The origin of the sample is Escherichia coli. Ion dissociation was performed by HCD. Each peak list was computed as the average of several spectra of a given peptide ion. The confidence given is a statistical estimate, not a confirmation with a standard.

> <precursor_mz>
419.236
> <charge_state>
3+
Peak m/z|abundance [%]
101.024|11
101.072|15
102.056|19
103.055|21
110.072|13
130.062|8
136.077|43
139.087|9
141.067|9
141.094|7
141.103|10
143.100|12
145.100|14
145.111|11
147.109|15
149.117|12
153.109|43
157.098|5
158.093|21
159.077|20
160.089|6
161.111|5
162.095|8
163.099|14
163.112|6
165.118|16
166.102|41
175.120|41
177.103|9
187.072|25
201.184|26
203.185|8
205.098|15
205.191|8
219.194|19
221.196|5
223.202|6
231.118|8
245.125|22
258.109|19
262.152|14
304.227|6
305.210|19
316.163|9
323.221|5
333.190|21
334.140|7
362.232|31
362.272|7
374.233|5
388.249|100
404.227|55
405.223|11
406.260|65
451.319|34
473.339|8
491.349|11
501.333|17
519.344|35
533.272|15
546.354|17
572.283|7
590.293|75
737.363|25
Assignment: [iTRAQ8plex]-TIFGEAASR (0.99)
Mods: an iTRAQ 8-plex tag on the N-terminus
Formula: C48[13C]7H90N15[15N]O17
Calculated monoisotopic mass: 1254.6875 Da
Bond coverage: 8 of 8
From protein: 3-oxoacyl-[acyl-carrier-protein] synthase 2 (fabF, P0AAI5)
Organism: Escherichia coli
Order not fixed by the main ion series: none
Assignments: imm(E) (102.06); y1-NH3 (158.09); y1 (175.12); y2-NH3 (245.13); internal-GEA (258.11); y2 (262.15); whole tag (305.21); y3-NH3 (316.16); y3 (333.19); internal-FGE (334.14); y4 (404.23); b1 (406.26); a2 (491.35); b2-H2O (501.33); b2 (519.34); y5 (533.27); y6-H2O (572.28); y6 (590.29); y7 (737.36)